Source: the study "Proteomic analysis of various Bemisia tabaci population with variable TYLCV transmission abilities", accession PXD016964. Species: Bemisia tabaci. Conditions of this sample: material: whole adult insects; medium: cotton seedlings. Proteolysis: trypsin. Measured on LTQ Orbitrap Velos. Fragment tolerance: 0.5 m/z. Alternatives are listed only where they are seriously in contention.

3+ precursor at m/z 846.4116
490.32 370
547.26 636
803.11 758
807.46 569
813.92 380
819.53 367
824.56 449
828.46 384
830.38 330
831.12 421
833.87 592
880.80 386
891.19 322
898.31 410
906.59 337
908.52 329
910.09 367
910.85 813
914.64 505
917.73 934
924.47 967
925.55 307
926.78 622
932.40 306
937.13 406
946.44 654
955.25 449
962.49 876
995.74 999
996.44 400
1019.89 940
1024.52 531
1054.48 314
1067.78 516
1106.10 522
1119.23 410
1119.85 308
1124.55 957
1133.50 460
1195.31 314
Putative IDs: unidentified
Neutral mass: 2536.213 Da